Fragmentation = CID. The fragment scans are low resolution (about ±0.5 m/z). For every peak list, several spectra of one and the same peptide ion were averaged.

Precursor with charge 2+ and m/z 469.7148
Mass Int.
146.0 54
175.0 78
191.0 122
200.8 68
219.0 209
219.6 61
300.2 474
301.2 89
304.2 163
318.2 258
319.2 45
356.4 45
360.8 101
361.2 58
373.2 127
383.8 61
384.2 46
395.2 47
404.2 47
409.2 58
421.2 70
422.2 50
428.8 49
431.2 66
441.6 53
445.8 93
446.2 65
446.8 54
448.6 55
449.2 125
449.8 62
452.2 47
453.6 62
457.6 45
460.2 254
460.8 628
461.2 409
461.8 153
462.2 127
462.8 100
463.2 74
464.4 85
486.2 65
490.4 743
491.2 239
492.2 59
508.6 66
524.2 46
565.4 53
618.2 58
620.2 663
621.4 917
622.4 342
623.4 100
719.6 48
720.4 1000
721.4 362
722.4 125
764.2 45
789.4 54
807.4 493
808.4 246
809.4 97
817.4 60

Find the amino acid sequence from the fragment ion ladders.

Precursor at m/z 469.7148 and 2+, hence neutral mass 937.415 Da.

The y-ion series, read from the C-terminus, with a start of 19.018 (water plus a proton):
y2 304.2: +285.2 = perhaps E + R, or V + W (order unknown)
y3 490.4: +186.2 = W
y4 621.4: +131.0 = M
y5 720.4: +99.0 = V
y6 807.4: +87.0 = S
From the last y ion up to MH+: 131.0 = M

We read the b series from the N-terminus, starting from a proton (1.007):
b2 219.0: +218.0 = perhaps A + F, or A + M(+15.99), or C + D, or M + S (order unknown)
b3 318.2: +99.2 = V
b4 449.2: +131.0 = M
From the last b ion to the whole peptide (MH+, less water): 471.2 = a stretch of undetermined residues

So far the sequence reads MSVMW(285.2 Da), with masses in place of the unread parts.

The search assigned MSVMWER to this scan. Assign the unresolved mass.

285.2 = ER (calculated 285.144)
Total: 937.415 Da calculated, 937.415 Da from the precursor.

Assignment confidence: very high, 99%
Peak identities: 191.0 [a2] | 219.0 [b2] | 300.2 [b3-H2O] | 304.2 [y2] | 318.2 [b3] | 360.8 [y5(2+)] | 404.2 [y6(2+)] | 421.2 [a4] | 431.2 [b4-H2O] | 449.2 [b4] | 460.8 [precursor-H2O(2+)] | 490.4 [y3] | 491.2 [y3 isotope] | 621.4 [y4] | 622.4 [y4 isotope] | 720.4 [y5] | 721.4 [y5 isotope] | 789.4 [y6-H2O] | 807.4 [y6] | 808.4 [y6 isotope]